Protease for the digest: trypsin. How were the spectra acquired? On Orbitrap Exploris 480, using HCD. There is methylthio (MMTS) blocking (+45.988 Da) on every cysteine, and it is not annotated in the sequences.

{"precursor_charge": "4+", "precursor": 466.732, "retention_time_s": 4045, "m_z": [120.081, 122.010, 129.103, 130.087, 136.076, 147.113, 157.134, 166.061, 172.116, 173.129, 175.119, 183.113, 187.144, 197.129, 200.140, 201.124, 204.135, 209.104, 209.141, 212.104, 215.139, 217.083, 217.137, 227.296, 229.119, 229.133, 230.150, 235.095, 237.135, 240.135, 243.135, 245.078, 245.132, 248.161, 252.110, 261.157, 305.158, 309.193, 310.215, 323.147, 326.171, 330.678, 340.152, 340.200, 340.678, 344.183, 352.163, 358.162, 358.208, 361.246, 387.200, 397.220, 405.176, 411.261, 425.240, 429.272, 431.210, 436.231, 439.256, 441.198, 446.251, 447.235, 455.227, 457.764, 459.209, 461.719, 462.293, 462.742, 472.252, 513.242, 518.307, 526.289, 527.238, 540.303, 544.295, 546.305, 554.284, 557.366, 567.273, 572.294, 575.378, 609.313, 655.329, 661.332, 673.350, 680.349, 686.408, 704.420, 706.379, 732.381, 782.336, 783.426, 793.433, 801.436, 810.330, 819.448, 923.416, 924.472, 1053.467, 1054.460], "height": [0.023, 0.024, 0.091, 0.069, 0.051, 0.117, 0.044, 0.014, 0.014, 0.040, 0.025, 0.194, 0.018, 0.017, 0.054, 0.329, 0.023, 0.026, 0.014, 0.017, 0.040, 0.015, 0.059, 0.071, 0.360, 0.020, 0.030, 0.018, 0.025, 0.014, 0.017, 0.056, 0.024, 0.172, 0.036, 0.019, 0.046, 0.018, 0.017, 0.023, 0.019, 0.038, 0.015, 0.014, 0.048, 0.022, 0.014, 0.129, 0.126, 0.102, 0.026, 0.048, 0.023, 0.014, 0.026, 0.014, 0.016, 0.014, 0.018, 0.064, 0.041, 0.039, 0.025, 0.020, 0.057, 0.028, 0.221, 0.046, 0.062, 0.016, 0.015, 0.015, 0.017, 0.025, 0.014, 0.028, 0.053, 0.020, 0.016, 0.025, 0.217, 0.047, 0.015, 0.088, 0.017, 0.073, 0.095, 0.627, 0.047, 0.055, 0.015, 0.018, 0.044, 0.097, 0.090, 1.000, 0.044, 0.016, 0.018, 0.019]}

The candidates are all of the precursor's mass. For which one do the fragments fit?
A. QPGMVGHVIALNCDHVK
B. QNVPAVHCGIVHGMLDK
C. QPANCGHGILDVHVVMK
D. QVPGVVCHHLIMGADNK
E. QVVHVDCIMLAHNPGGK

E, i.e. QVVHVDCIMLAHNPGGK.

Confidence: 99%
Marked peaks: y1-H2O (129.103), y1-NH3 (130.087), y1 (147.113), a2 (200.140), y2 (204.135), PGG internal (212.104), y3 (261.157), y6^2 (305.158), b3-H2O (309.193), AHN internal (323.147), b6-H2O^2 (330.678), y4-H2O (340.200), y7^2 (340.678), HVD internal (352.163), y4 (358.208), y8^2 (397.220), b7-H2O^2 (405.176), LAHN internal (436.231), b4-H2O (446.251), b4-NH3 (447.235), y5-NH3 (455.227), b8-H2O^2 (461.719), y9^2 (462.742), y5 (472.252), y14^3 (513.242), b9-H2O^2 (527.238), b5-NH3 (546.305), y6 (609.313), b6-NH3 (661.332), y7 (680.349), y8 (793.433), b7-NH3 (810.330), b8-NH3 (923.416), y9 (924.472), b9-H2O (1053.467), b9-NH3 (1054.460)